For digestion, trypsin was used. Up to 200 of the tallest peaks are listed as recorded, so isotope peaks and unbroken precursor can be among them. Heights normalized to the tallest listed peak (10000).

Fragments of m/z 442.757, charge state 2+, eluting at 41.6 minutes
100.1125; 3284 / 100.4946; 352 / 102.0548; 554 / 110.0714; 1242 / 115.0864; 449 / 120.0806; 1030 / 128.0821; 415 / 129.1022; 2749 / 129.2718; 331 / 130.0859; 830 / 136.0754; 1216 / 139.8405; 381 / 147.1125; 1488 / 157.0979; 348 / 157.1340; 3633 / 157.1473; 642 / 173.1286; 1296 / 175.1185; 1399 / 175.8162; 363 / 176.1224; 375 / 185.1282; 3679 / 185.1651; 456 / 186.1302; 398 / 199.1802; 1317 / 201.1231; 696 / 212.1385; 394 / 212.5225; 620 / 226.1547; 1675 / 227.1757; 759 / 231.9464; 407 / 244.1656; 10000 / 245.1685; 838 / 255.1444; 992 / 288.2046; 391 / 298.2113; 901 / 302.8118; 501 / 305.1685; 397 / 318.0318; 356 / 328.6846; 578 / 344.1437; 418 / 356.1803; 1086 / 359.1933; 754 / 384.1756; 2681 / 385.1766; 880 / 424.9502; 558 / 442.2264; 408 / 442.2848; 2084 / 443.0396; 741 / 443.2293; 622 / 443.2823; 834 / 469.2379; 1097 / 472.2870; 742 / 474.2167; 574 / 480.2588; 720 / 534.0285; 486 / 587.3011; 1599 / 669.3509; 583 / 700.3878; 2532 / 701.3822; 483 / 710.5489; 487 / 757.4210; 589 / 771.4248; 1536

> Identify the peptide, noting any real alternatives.
LALIDDPK, probability 99%

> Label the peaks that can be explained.
m/z 129.1022: y1-H2O
m/z 130.0859: y1-NH3
m/z 147.1125: y1
m/z 157.1340: a2
m/z 185.1282: b2
m/z 186.1302: b2 isotope
m/z 199.1802: LI-CO internal
m/z 226.1547: y2-H2O
m/z 227.1757: LI internal
m/z 244.1656: y2
m/z 245.1685: y2 isotope
m/z 298.2113: b3
m/z 344.1437: IDD internal
m/z 359.1933: y3
m/z 474.2167: y4
m/z 587.3011: y5
m/z 700.3878: y6
m/z 771.4248: y7

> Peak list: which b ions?
b2 and b3.